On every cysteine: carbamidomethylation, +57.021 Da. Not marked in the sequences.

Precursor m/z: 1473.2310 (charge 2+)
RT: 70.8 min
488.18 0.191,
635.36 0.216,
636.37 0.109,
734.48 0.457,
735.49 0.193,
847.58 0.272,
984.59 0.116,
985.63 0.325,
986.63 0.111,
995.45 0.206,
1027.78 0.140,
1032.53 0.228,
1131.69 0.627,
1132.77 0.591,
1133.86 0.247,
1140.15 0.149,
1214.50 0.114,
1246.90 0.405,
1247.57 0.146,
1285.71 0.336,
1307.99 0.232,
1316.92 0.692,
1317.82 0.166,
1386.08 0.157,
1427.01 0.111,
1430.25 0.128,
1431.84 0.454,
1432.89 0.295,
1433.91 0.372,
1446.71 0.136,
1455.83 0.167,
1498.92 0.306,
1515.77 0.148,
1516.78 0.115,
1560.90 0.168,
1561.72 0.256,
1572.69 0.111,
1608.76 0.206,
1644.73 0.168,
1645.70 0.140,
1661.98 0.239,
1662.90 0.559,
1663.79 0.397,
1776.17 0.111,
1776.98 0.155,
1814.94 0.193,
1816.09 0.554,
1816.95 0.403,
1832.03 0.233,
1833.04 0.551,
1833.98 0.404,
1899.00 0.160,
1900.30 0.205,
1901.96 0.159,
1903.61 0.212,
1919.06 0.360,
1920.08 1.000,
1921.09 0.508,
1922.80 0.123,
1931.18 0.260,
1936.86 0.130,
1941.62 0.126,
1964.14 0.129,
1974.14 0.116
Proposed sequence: WKPMIEEISGLTEGQDFHLVFSPER (prob. 0.99)
Molecular formula: C134H201N33O40S
Monoisotopic mass: 2944.4429 Da
Precursor error: +1.5 ppm
Bonds covered: 11 of 24
Taxon: Cutibacterium granulosum
Neutral mass: 2944.447 Da
Fragment assignments:
y9 1131.69
y6 734.48
y12 1431.84
y10 1246.90
y17 1919.06
y12 13C 1432.89
y7 847.58
y14 1661.98
y16 1832.03
y5 635.36
y6 13C 735.49
b16 1814.94
y13 1560.90
y17-17 1901.96
b8 1027.78
y8 984.59
y5 13C 636.37

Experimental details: The sample is from Cutibacterium granulosum DSM 20700. Enzymatic digestion was performed using trypsin. Instrument = Orbitrap Fusion Lumos; fragmentation = CID. Low-resolution MS/MS; allow 0.5 m/z on fragment masses.